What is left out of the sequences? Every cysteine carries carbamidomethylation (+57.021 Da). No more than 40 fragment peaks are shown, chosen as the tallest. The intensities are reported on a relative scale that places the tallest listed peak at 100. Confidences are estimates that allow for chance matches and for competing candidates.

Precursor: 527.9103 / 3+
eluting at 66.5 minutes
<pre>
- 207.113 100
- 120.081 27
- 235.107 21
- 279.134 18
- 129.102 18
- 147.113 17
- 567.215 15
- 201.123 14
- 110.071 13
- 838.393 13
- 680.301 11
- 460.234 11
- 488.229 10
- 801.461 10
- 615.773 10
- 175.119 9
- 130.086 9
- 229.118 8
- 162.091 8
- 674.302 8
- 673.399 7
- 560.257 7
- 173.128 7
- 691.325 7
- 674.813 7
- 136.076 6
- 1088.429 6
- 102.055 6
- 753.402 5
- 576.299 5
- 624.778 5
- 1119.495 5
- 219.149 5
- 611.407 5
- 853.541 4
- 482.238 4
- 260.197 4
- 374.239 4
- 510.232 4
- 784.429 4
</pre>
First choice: SFVESGHFDSDNIK (near certain, 99%)
Modified residues: none | Elemental formula: C69H100N18O25 | Calculated mass: 1580.7107 Da | Precursor mass error: -1.0 ppm | Cleavages seen: 10 of 13 | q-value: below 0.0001 | Neutral mass: 1580.709 Da | Residues whose order the peaks leave open: S1-F2, S5-G6, S10-D11
Fragment matches: 102.055 -> imm E; 110.071 -> imm H; 120.081 -> imm F; 129.102 -> y1-18; 130.086 -> y1-17; 147.113 -> y1; 201.123 -> internal-VE-28; 207.113 -> a2; 229.118 -> internal-VE; 235.107 -> b2; 260.197 -> y2; 374.239 -> y3; 488.229 -> y8^2; 560.257 -> y10^2; 576.299 -> y5; 615.773 -> y11-18^2; 624.778 -> y11^2; 691.325 -> y6; 838.393 -> y7
Another precursor seems to contribute: HGDQELVQSNAILR, 3+, precursor 527.28. Ions: 175.119 -> y1; 567.215 -> b5; 673.399 -> y6; 680.301 -> b6; 801.461 -> y7

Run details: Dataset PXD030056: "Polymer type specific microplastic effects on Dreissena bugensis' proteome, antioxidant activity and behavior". Organism(s): Dreissena rostriformis bugensis. Digested with trypsin. The spectra were recorded on Q Exactive HF-X.